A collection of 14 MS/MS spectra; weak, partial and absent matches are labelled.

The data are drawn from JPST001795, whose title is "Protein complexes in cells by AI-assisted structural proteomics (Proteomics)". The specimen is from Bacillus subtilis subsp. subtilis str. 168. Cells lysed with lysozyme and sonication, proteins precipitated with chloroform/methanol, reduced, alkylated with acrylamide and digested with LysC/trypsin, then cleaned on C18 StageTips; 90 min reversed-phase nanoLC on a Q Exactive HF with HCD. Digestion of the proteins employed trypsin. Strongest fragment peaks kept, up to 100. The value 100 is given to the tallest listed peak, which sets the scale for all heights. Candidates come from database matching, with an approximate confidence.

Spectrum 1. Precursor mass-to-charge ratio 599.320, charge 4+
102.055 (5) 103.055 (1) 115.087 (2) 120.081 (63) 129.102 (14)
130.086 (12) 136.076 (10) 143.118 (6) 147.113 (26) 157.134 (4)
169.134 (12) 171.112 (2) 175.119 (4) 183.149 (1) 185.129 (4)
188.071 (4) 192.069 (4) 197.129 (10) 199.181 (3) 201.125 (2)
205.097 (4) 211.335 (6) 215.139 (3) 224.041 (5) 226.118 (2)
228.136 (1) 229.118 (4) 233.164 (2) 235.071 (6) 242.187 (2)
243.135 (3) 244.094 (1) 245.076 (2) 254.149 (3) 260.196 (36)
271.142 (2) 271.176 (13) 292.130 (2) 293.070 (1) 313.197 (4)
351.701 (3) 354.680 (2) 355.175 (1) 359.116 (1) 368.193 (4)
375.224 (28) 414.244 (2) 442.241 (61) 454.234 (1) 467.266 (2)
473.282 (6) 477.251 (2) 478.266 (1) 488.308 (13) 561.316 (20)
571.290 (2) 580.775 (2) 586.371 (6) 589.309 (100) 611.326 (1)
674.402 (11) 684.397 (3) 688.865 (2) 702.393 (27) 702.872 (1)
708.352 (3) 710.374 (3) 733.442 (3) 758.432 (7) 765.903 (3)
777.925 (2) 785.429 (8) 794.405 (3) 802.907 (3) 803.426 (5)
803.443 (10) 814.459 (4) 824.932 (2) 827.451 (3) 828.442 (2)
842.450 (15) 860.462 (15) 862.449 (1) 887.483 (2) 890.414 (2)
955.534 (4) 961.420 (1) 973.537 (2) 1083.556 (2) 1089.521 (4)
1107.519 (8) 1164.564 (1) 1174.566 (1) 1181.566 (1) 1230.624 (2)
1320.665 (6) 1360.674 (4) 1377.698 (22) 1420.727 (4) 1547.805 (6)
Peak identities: -
Interpretation: not identified

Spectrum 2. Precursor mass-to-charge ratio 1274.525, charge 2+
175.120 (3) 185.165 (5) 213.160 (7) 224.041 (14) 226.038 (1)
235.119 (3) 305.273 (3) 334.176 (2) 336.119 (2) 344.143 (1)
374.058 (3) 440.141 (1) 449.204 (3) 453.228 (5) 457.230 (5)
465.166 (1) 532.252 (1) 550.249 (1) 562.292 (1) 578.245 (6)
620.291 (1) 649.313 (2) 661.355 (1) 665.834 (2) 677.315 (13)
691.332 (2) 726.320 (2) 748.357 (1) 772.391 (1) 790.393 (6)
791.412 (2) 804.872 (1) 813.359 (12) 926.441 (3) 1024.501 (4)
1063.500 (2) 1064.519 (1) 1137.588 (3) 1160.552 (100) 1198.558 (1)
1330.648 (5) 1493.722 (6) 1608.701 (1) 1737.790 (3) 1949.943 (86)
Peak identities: -
Interpretation: unknown

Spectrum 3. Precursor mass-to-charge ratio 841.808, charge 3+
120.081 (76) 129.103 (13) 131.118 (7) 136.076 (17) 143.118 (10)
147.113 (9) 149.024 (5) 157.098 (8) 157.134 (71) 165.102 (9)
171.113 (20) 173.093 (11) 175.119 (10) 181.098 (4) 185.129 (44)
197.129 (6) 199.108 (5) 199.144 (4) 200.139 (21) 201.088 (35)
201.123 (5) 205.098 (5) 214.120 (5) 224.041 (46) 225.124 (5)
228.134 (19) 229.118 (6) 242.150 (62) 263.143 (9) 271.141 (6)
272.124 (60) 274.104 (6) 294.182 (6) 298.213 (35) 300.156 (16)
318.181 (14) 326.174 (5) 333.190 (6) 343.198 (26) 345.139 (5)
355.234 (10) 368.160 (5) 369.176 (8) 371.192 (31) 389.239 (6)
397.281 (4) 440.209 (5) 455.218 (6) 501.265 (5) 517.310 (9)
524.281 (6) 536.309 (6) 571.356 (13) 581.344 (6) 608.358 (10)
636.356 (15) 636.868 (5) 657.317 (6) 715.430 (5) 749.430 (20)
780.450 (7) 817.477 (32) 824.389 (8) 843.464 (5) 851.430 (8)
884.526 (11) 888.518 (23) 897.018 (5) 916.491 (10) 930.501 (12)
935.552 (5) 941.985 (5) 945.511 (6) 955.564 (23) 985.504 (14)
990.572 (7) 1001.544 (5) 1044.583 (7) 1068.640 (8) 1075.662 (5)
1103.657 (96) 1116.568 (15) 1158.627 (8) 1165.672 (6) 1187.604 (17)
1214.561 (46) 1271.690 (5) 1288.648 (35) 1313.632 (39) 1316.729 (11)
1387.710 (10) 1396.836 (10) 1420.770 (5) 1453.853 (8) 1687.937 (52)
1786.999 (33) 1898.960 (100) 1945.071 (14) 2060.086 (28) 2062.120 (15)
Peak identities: -
Interpretation: none found

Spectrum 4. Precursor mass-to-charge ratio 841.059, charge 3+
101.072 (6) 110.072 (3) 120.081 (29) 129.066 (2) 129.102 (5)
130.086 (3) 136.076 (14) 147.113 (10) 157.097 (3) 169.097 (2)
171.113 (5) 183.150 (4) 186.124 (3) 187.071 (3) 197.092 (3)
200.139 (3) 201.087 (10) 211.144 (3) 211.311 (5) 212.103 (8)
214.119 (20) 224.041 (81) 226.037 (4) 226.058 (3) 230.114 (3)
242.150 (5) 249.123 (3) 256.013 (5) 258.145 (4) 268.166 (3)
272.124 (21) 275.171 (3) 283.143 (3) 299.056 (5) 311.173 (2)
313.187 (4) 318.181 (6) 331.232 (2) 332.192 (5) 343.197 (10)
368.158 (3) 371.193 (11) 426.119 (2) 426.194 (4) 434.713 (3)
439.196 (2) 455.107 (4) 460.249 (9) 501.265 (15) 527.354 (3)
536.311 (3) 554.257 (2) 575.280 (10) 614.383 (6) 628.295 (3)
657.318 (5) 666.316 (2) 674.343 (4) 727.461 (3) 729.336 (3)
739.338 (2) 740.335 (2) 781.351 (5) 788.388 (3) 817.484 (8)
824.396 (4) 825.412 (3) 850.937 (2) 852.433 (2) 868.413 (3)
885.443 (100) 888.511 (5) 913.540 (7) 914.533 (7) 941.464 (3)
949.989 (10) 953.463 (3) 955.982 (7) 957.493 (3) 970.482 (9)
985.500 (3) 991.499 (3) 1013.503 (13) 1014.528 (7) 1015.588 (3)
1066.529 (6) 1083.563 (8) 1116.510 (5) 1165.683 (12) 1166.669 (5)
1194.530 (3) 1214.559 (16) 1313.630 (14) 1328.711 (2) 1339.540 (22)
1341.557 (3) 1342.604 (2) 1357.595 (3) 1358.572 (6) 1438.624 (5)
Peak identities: -
Interpretation: none found

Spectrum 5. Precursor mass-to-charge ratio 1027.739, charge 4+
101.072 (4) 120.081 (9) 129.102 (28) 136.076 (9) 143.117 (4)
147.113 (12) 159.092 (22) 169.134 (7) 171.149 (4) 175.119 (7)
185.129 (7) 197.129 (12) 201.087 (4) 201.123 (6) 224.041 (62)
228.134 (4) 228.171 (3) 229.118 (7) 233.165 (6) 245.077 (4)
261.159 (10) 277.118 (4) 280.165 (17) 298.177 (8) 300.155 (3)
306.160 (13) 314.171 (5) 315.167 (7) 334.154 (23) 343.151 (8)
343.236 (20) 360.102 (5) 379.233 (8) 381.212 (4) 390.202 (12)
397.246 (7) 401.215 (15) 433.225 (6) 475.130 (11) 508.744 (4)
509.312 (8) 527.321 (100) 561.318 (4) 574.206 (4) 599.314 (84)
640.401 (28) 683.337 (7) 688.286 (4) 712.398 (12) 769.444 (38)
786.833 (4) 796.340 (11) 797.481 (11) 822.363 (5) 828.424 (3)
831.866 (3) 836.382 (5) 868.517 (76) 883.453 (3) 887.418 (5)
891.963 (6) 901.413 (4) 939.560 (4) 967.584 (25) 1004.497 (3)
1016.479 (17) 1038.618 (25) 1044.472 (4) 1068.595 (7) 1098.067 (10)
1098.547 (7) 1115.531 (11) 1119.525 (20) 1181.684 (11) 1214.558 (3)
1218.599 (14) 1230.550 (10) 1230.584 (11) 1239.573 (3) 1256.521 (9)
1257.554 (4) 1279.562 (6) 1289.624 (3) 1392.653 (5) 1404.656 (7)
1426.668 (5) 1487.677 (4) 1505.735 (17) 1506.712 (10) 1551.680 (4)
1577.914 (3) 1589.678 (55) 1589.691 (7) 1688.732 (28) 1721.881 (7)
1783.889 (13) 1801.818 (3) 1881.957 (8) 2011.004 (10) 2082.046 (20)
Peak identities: -
Interpretation: no peptide assigned

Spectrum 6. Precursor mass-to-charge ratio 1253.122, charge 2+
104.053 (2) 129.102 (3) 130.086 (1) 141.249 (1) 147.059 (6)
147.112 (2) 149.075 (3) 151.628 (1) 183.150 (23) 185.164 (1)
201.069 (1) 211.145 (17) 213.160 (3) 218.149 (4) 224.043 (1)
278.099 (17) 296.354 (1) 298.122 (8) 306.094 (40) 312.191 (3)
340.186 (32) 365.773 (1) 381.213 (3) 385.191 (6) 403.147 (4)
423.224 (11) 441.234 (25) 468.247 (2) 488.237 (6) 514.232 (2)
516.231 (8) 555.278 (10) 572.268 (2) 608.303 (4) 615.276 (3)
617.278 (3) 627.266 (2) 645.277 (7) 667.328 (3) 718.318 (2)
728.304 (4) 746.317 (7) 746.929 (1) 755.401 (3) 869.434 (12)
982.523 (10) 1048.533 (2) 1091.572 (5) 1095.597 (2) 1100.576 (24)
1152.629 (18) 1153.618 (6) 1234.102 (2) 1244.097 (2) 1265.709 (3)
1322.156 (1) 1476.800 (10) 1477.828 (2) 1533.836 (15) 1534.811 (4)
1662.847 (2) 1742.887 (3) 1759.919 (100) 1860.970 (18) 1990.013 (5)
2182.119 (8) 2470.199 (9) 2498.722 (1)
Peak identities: {"147.112": "y1", "218.149": "y2", "381.213": "y3", "468.247": "y4", "555.278": "y5", "755.401": "y7", "869.434": "y8", "982.523": "y9", "1095.597": "y10", "1152.629": "y11", "1265.709": "y12", "1476.800": "y14", "1533.836": "y15", "1662.847": "y16", "1759.919": "y17", "1860.970": "y18", "1990.013": "y19", "1100.576": "y21^2", "306.094": "b2", "403.147": "b3", "516.231": "b4", "645.277": "b5", "746.317": "b6", "129.102": "y1-H2O", "130.086": "y1-NH3", "1742.887": "y17-NH3", "2182.119": "y21-H2O", "1091.572": "y21-H2O^2", "627.266": "b5-H2O", "728.304": "b6-H2O", "278.099": "a2", "488.237": "a4", "617.278": "a5", "183.150": "int(PI-CO)", "211.145": "int(PI)", "340.186": "int(PIE)", "385.191": "int(C[+71.0371]PI)", "441.234": "int(PIET)", "514.232": "int(C[+71.0371]PIE)", "608.303": "int(PEGPNI)", "667.328": "int(PIETPE)", "104.053": "imm M"}
Interpretation: MC[+71.0371]PIETPEGPNIGLINSLSSYAK
Match confidence: 90%
Other possibilities: -

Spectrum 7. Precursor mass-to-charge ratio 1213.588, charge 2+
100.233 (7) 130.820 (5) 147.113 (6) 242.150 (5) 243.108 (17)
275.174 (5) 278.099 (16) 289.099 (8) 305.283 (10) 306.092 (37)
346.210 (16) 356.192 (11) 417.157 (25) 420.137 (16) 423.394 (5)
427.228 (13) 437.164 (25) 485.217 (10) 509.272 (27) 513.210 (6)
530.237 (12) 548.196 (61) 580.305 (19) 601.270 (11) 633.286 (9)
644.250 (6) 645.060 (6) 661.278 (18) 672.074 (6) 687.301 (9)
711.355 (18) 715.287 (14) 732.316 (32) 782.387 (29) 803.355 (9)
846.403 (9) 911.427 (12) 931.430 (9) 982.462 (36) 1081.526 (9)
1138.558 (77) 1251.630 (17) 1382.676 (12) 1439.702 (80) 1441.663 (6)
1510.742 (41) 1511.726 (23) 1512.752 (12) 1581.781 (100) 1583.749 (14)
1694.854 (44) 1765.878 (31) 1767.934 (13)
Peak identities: {"147.113": "y1", "275.174": "y2", "346.210": "y3", "509.272": "y4", "580.305": "y5", "711.355": "y6", "782.387": "y7", "911.427": "y8", "982.462": "y9", "1081.526": "y10", "1138.558": "y11", "1251.630": "y12", "1382.676": "y13", "1439.702": "y14", "1510.742": "y15", "1581.781": "y16", "1694.854": "y17", "1765.878": "y18", "306.092": "b2", "420.137": "b3", "548.196": "b4", "661.278": "b5", "732.316": "b6", "644.250": "b5-NH3", "715.287": "b6-NH3", "278.099": "a2", "633.286": "a5", "242.150": "int(QI)", "243.108": "int(NQ)", "289.099": "int(C[+71.0371]N)", "356.192": "int(NQI)", "417.157": "int(C[+71.0371]NQ)", "427.228": "int(NQIA)", "530.237": "int(C[+71.0371]NQI)"}
Interpretation: MC[+71.0371]NQIAIAAGMIGVAEAMAYAQK
Match confidence: 90%
Other possibilities: -

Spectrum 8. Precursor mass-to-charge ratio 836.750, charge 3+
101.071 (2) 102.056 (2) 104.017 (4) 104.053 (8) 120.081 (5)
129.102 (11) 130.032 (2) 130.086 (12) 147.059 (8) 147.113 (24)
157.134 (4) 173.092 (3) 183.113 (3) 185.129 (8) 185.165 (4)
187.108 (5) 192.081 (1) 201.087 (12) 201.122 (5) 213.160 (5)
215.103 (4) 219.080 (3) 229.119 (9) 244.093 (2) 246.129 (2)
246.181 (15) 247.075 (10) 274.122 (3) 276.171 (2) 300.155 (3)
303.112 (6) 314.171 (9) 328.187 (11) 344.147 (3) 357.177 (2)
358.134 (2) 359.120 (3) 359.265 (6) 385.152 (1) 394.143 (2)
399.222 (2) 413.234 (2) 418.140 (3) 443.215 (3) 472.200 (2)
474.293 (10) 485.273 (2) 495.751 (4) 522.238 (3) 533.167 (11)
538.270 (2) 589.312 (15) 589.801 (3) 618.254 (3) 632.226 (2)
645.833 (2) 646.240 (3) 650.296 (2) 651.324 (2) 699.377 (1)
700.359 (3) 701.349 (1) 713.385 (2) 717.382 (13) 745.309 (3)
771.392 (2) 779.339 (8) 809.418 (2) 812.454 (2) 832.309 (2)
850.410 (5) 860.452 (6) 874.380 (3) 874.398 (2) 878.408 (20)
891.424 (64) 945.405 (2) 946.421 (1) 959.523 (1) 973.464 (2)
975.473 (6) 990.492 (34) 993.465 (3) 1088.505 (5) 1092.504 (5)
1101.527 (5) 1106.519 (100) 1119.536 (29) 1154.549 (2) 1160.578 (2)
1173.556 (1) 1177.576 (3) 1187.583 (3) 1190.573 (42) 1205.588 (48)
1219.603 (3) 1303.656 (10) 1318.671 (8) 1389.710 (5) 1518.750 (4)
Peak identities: {"147.113": "y1", "246.181": "y2", "359.265": "y3", "474.293": "y4", "717.382": "y6", "891.424": "y7", "990.492": "y8", "495.751": "y8^2", "1119.536": "y9", "1190.573": "y10", "1303.656": "y11", "247.075": "b2", "394.143": "b3", "522.238": "b4", "650.296": "b5", "779.339": "b6", "878.408": "b7", "1106.519": "b9", "1205.588": "b10", "1318.671": "b11", "1389.710": "b12", "1518.750": "b13", "809.418": "b14^2", "129.102": "y1-H2O", "130.086": "y1-NH3", "874.398": "y7-NH3", "1101.527": "y9-H2O", "1173.556": "y10-NH3", "1088.505": "b9-H2O", "1187.583": "b10-H2O", "651.324": "b11-NH3^2", "219.080": "a2", "850.410": "a7", "157.134": "int(LA-CO)", "173.092": "int(AE-CO)", "185.129": "int(LA)", "185.165": "int(VL-CO)", "187.108": "int(DV-CO)", "201.087": "int(AE)", "201.122": "int(EV-CO)", "213.160": "int(VL)", "215.103": "int(DV)", "229.119": "int(EV)", "244.093": "int(QD)", "246.129": "int(VC[+71.0371]-CO)", "274.122": "int(VC[+71.0371])", "276.171": "int(FK)", "300.155": "int(AEV)", "303.112": "int(C[+71.0371]Q)", "314.171": "int(LAE)", "328.187": "int(VLD)", "344.147": "int(DDI)", "357.177": "int(QEV)", "359.120": "int(QDD)", "399.222": "int(DVLA)", "418.140": "int(C[+71.0371]QD)", "443.215": "int(DDIV)", "485.273": "int(KQEV)", "533.167": "int(C[+71.0371]QDD)", "101.071": "imm Q", "102.056": "imm E", "104.053": "imm M", "120.081": "imm F"}
Interpretation: MDFKQEVLDVLAEVC[+71.0371]QDDIVK
Match confidence: 90%
Other possibilities: -

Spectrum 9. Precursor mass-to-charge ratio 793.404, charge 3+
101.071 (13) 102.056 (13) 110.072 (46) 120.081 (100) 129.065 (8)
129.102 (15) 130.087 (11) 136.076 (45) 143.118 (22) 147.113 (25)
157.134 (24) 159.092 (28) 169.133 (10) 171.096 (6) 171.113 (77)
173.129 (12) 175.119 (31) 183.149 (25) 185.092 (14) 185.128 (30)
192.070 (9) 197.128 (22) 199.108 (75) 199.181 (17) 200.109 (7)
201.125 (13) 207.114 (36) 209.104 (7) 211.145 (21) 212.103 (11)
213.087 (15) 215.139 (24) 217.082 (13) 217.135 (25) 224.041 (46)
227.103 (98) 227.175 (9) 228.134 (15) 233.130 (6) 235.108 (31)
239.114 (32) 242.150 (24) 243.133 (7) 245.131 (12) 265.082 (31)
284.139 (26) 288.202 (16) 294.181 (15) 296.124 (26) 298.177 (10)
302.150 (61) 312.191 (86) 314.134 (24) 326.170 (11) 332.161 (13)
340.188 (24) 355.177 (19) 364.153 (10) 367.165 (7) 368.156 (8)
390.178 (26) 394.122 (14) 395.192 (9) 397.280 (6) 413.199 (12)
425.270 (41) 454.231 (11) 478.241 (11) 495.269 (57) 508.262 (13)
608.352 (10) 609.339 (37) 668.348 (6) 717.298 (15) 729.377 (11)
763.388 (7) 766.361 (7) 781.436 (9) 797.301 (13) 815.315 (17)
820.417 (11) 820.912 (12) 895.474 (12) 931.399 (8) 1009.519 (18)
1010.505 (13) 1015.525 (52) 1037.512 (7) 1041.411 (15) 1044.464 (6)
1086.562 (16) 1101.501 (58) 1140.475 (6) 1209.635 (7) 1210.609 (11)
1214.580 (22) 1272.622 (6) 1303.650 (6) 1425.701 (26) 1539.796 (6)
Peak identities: -
Interpretation: no reliable match

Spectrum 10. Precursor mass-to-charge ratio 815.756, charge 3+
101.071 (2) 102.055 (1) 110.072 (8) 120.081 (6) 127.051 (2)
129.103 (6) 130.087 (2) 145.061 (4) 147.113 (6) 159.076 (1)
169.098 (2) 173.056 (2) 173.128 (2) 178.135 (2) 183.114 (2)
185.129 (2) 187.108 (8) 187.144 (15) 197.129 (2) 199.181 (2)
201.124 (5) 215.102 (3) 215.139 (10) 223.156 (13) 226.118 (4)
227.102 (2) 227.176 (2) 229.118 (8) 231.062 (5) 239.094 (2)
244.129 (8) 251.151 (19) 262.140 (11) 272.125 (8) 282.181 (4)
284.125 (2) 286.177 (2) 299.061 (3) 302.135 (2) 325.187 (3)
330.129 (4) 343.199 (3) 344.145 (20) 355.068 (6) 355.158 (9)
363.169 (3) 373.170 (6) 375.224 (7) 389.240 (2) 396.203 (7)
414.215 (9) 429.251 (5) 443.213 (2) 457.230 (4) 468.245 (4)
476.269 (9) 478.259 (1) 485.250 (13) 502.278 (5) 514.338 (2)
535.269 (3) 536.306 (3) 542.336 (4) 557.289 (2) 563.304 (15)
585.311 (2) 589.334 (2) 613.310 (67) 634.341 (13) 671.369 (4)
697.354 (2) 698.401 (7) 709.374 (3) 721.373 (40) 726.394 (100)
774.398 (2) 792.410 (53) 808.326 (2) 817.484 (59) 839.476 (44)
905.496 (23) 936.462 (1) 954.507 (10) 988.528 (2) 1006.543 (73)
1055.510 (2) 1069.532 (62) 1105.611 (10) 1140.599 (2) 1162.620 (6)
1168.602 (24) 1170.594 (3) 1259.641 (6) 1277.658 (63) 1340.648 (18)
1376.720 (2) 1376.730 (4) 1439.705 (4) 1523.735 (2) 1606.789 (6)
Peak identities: -
Interpretation: none found

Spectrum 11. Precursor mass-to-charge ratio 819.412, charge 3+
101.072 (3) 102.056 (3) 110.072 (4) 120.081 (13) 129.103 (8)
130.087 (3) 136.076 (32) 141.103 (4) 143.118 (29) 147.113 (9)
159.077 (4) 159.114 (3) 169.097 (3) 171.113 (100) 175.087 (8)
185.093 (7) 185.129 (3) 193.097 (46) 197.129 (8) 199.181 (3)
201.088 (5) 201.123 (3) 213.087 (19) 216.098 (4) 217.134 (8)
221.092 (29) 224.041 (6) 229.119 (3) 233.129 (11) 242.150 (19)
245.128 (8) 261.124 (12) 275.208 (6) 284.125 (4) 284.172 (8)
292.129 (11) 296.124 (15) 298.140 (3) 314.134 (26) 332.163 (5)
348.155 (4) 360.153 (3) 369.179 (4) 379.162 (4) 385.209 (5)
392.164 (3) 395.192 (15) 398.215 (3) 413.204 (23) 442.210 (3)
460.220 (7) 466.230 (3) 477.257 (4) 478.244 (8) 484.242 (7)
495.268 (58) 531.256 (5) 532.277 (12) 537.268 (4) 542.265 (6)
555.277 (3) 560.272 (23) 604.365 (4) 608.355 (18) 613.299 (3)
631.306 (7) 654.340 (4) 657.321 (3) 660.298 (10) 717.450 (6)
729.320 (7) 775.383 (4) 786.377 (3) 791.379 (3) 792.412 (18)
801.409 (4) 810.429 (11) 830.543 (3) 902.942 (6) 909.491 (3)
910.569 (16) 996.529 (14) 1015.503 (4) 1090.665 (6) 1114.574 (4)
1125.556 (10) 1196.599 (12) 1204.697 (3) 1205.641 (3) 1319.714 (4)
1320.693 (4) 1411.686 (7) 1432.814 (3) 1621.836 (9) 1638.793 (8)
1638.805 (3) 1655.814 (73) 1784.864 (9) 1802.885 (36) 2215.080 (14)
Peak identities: -
Interpretation: unassigned

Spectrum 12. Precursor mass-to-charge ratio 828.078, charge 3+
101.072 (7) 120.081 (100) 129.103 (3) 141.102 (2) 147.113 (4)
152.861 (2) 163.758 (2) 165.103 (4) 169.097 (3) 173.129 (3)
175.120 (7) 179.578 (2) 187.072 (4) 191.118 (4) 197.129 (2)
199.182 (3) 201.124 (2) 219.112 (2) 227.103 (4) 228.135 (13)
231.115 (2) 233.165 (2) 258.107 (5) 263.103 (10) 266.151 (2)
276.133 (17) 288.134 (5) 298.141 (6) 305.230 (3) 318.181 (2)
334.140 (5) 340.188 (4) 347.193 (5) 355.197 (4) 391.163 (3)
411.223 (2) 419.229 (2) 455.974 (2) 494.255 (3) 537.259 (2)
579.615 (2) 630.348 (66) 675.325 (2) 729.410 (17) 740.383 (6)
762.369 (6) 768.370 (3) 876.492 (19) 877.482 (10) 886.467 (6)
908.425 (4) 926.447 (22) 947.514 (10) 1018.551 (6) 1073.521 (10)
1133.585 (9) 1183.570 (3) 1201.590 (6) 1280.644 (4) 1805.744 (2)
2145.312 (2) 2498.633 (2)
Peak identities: {"147.113": "y1", "347.193": "y3", "630.348": "y6", "729.410": "y7", "876.492": "y8", "947.514": "y9", "1018.551": "y10", "1133.585": "y11", "1280.644": "y12", "169.097": "b2", "298.141": "b3", "411.223": "b4", "740.383": "b7", "926.447": "b9", "1073.521": "b10", "1201.590": "b11", "129.103": "y1-H2O", "494.255": "b5-H2O", "908.425": "b9-H2O", "1183.570": "b11-H2O", "141.102": "a2", "187.072": "int(GE)", "191.118": "int(AF-CO)", "197.129": "int(VP)", "219.112": "int(AF)", "227.103": "int(PE)", "258.107": "int(DAA)", "263.103": "int(FD)", "276.133": "int(FQ)", "318.181": "int(AFV)", "334.140": "int(GEF)", "340.188": "int(PEL)", "355.197": "int(PSVA)", "391.163": "int(QFD)", "101.072": "imm Q", "120.081": "imm F"}
Interpretation: APELTLDGEFQFDAAFVPSVAEK via the M+1 peak
Match confidence: 90%
Other possibilities: -
Modifications: none
Matched intensity: 80%

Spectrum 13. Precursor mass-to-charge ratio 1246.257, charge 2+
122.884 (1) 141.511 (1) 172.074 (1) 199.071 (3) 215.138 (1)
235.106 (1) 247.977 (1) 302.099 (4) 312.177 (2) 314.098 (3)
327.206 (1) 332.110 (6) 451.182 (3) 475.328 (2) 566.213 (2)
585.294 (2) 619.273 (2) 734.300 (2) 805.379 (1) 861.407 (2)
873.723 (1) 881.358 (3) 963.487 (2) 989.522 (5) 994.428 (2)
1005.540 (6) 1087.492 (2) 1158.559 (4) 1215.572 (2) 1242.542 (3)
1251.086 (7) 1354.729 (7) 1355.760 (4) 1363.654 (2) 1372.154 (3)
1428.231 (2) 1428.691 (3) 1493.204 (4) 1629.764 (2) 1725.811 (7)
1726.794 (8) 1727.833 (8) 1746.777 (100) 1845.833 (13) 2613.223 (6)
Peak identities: -
Interpretation: no confident match

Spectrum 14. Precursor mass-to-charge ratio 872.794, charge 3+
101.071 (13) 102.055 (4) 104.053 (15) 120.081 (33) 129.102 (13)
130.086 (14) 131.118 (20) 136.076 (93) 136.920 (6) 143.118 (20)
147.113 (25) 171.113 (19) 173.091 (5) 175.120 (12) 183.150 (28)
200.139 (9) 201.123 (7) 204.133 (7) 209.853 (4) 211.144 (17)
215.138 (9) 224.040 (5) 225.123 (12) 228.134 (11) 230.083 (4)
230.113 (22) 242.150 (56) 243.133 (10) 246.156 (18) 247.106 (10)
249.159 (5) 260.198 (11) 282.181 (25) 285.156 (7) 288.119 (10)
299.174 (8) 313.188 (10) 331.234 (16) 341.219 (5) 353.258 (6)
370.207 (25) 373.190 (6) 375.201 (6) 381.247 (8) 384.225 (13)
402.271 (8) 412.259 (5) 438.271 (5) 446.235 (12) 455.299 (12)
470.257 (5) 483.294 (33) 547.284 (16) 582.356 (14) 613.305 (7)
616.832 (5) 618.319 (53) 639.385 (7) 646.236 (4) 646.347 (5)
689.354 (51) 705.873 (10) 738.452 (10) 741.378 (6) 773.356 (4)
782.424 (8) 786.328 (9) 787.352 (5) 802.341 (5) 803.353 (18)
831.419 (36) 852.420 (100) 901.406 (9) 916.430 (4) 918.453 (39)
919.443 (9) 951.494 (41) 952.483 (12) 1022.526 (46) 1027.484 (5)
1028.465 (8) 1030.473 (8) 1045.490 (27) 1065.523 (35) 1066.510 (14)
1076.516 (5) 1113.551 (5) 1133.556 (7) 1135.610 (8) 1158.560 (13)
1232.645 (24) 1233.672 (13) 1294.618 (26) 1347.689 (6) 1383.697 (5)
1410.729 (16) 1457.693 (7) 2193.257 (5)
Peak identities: {"175.120": "y1", "246.156": "y2", "375.201": "y3", "446.235": "y4", "547.284": "y5", "618.319": "y6", "689.354": "y7", "852.420": "y8", "951.494": "y9", "1022.526": "y10", "1135.610": "y11", "1232.645": "y12", "616.832": "y12^2", "1347.689": "y13", "171.113": "b2", "242.150": "b3", "313.188": "b4", "370.207": "b5", "483.294": "b6", "582.356": "b7", "639.385": "b8", "738.452": "b9", "1383.697": "b15", "143.118": "a2", "455.299": "a6", "173.091": "int(AT)", "183.150": "int(PL-CO)", "200.139": "int(VQ-CO)", "211.144": "int(PL)", "228.134": "int(VQ)", "282.181": "int(PLA)", "285.156": "int(GVQ)", "299.174": "int(VAAG)", "341.219": "int(AGIV)", "381.247": "int(PLAV)", "384.225": "int(VGVQ)", "101.071": "imm Q", "102.055": "imm E", "104.053": "imm M", "136.076": "imm Y"}
Interpretation: AVAAGIVGVQVDGMDPLAVYAATAEAR via the M+1 peak
Match confidence: 90%
Other possibilities: -
Modifications: none
Matched intensity: 57%